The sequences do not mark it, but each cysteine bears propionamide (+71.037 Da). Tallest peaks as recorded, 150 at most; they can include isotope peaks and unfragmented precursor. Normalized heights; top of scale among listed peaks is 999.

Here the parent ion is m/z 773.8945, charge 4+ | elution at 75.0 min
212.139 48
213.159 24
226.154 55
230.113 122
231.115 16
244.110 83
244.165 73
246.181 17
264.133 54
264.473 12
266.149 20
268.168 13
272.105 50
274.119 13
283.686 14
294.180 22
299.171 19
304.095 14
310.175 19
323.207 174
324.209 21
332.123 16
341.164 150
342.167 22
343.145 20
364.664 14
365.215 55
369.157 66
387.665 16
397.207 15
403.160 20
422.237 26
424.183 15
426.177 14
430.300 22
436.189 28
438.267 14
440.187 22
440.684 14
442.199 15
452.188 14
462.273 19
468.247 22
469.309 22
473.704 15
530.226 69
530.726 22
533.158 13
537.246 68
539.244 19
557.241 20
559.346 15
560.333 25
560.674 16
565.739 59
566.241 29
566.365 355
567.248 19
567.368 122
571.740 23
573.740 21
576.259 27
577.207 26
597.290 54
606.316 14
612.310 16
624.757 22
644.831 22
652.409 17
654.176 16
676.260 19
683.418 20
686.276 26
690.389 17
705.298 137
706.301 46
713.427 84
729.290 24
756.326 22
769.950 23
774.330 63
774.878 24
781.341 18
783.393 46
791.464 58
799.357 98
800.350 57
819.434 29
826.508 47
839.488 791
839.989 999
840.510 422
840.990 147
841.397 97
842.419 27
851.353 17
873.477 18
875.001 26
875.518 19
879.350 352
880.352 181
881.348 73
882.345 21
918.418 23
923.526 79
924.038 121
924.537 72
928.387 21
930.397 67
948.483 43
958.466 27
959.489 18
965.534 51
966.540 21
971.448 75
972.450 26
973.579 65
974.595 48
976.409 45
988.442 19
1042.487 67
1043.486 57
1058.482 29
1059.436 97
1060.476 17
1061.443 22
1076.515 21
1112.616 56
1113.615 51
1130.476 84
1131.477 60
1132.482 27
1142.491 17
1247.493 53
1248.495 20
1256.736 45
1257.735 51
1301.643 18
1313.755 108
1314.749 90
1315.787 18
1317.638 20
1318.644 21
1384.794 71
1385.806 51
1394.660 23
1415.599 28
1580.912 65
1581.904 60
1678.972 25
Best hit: KCCVECPPCPAPPVAGPSVFLFPPKPK, confident, 99%
Molecular formula: C142H222N34O35S4
Precursor mass error: -1.0 ppm
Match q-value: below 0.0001
Protein match: Immunoglobulin heavy constant gamma 2 (IGHG2, P01859)
Taxon: Homo sapiens
Peak annotations: 244.165: y2+, 469.309: y4+, 566.365: y5+, 283.686: y5++, 713.427: y6+, 826.508: y7+, 973.579: y8+, 1256.736: y11+, 1313.755: y12+, 1384.794: y13+, 462.273: y13+++, 1580.912: y15+, 839.488: y16++, 875.001: y17++, 923.526: y18++, 576.259: b4+, 705.298: b5+, 879.350: b6+, 440.187: b6++, 976.409: b7+, 1247.493: b9+, 1415.599: b11+, 1060.476: b19++, 226.154: y2-H2O+, 851.353: a6+, 266.149: PAP internal, 294.180: PPV internal, 323.207: PPK internal, 343.145: CPA internal, 365.215: APPV internal, 369.157: CPP internal, 403.160: CVE internal, 422.237: PPVAG internal, 537.246: PPCPA internal, 577.207: CCVE internal, 324.209: PPK internal isotope, 567.368: y5+ isotope, 706.301: b5+ isotope, 839.989: y16++ isotope, 880.352: b6+ isotope, 881.348: b6+ 2nd isotope, 882.345: b6+ 3rd isotope, 1248.495: b9+ isotope, 1257.735: y11+ isotope, 1314.749: y12+ isotope, 1385.806: y13+ isotope, 1581.904: y15+ isotope

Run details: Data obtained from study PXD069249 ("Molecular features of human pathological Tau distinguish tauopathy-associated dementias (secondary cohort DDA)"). The sample originates from Homo sapiens. Conditions of this sample: material: brain tissue, Brodmann area 39; extract: sarkosyl-insoluble fraction; clinical group: Pick's disease. Protein digestion was performed with trypsin. The instrument in this experiment was Q Exactive HF; ions were fragmented by HCD.